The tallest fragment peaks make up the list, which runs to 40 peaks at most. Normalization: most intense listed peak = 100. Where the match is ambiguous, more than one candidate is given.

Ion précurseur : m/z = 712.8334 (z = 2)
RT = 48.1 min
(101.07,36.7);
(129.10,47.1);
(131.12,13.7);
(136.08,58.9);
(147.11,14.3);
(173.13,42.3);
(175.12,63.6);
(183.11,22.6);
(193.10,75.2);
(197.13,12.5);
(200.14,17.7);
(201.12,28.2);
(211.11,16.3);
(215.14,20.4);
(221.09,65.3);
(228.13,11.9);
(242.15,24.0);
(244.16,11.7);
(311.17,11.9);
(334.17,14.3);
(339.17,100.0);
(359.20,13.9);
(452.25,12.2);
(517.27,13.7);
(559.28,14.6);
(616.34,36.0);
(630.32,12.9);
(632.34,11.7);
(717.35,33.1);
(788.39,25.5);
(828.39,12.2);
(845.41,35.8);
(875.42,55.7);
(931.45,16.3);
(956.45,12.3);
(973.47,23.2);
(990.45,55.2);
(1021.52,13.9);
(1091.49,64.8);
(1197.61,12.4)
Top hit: GYLTDSGDVNLDR
P(correct): 0.99
Alternatives: -
Mods: none
Molecular formula: C59H93N17O24
Monoisotopic mass: 1423.6579 Da
Precursor error: -4.0 ppm
Explained intensity: 50%
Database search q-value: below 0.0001
Taxon: Drosophila melanogaster
Order not fixed by the main ion series: G1-Y2, G7-D8, N10-D12
Assigned peaks:
(101.07,36.7) <?>;
(129.10,47.1) <?>;
(131.12,13.7) <?>;
(136.08,58.9) <imm. Y>;
(147.11,14.3) <?>;
(173.13,42.3) <?>;
(175.12,63.6) <y1>;
(183.11,22.6) <?>;
(193.10,75.2) <a2>;
(197.13,12.5) <internal LT-H2O>;
(200.14,17.7) <internal NL-CO>;
(201.12,28.2) <?>;
(211.11,16.3) <?>;
(215.14,20.4) <internal LT>;
(221.09,65.3) <b2>;
(228.13,11.9) <internal NL>;
(242.15,24.0) <?>;
(244.16,11.7) <?>;
(311.17,11.9) <?>;
(334.17,14.3) <b3>;
(339.17,100.0) <?>;
(359.20,13.9) <?>;
(452.25,12.2) <?>;
(517.27,13.7) <y4>;
(559.28,14.6) <?>;
(616.34,36.0) <y5>;
(630.32,12.9) <?>;
(632.34,11.7) <?>;
(717.35,33.1) <?>;
(788.39,25.5) <y7>;
(828.39,12.2) <?>;
(845.41,35.8) <?>;
(875.42,55.7) <y8>;
(931.45,16.3) <?>;
(956.45,12.3) <?>;
(973.47,23.2) <?>;
(990.45,55.2) <y9>;
(1021.52,13.9) <?>;
(1091.49,64.8) <y10>;
(1197.61,12.4) <?>

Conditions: The sample derives from Drosophila melanogaster. Protease: trypsin. Data were collected with HCD fragmentation on Q Exactive.